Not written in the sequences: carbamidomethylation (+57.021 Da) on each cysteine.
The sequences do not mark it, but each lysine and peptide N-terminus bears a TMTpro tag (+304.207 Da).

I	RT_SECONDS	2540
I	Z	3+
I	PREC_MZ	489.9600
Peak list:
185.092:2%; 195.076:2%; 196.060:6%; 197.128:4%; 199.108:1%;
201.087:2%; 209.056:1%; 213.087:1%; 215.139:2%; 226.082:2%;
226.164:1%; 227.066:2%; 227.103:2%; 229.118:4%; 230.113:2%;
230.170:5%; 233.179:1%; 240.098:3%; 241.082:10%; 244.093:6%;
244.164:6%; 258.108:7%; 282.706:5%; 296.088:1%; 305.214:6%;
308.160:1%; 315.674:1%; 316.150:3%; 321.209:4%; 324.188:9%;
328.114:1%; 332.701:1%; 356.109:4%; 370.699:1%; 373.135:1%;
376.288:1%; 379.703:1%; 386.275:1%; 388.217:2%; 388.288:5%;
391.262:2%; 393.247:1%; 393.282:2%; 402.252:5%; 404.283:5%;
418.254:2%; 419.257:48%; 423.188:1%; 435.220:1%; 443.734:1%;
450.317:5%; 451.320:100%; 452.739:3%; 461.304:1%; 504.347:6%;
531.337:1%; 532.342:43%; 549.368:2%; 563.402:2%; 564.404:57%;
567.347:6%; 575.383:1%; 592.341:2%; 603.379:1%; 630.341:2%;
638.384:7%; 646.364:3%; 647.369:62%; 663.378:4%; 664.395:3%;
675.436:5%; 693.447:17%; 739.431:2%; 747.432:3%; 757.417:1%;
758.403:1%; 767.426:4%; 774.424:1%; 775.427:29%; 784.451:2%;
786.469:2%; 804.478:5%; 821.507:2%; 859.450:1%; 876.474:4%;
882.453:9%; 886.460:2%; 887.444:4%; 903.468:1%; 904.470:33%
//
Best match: NLDQELK, probability 0.99
Mods: only the fixed ones
Chemical formula: C52[13C]14H112N12[15N]4O20
Intensity explained: 74%
Bond coverage: 6 of 6
From protein: Microtubule-associated protein 1B (Map1b, P14873)
Position in protein: 74-80
Measured neutral mass: 1466.858 Da
Cleavage: one end was not made by the enzyme
Assigned peaks: 226.16 y1++ | 229.12 LD internal | 230.11 QE-CO internal | 240.10 QE-H2O internal | 244.09 DQ internal | 258.11 QE internal | 282.71 y2++ | 305.21 intact tag | 373.14 DQE internal | 391.26 a1 | 402.25 y4-H2O++ | 419.26 b1 | 451.32 y1 | 504.35 a2 | 532.34 b2 | 564.40 y2 | 630.34 b3-NH3 | 647.37 b3 | 675.44 y3-H2O | 693.45 y3 | 747.43 a4 | 757.42 b4-H2O | 758.40 b4-NH3 | 775.43 b4 | 804.48 y4-NH3 | 821.51 y4 | 876.47 a5 | 886.46 b5-H2O | 887.44 b5-NH3 | 904.47 b5

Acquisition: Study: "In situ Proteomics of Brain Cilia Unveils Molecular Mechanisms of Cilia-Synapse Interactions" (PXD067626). In terms of species, the sample is from Mus musculus. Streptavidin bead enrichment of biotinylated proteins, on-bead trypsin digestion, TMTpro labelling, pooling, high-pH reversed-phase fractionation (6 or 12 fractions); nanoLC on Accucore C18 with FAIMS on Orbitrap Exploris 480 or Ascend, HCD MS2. Experimental condition: extract: streptavidin-enriched biotinylated proteins; fraction: fraction 4. The peptides result from digestion with trypsin. MS2 fragmentation method: HCD.